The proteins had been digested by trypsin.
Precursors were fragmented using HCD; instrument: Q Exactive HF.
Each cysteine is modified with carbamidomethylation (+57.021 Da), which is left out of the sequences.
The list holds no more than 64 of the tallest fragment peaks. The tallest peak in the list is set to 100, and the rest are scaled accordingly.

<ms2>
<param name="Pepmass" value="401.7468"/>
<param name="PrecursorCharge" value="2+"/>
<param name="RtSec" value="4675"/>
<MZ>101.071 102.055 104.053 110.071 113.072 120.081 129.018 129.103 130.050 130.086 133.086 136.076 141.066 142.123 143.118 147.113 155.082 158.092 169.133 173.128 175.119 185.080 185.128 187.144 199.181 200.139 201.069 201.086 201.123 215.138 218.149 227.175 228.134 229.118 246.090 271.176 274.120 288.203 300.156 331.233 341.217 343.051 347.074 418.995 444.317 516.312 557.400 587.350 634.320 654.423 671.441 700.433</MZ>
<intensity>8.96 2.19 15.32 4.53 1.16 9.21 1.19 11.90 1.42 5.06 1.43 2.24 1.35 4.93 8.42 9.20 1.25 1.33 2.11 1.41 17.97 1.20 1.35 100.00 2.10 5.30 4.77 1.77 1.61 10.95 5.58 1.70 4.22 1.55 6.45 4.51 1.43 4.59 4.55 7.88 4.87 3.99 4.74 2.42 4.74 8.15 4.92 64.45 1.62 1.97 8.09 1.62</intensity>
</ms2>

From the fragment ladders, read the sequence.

The uncharged mass of the precursor at m/z 401.7468 (2+) is 801.479 Da.

y ions: C-terminus first, starting mass water plus a proton (19.018):
y1 147.113: +128.095 = K
y2 218.149: +71.036 = A
y3 331.233: +113.084 = L/I
y4 444.317: +113.084 = L/I
y5 557.400: +113.083 = L/I
y6 671.441: +114.041 = N
Intact peptide (MH+) less the final y ion: 131.05 = M

Answer: the peptide is MNLILAK, with calculated mass 801.478 Da. Caveat: nothing in these steps tells L from I.

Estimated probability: 0.99
Peak labels:
* 104.053 = immonium M
* 129.103 = y1-18
* 147.113 = y1
* 671.441 = y6
* 331.233 = y3
* 246.090 = b2
* 218.149 = y2
* 200.139 = y2-18
* 130.086 = y1-17
* 557.400 = y5
* 444.317 = y4
* 654.423 = y6-17
* 201.123 = y2-17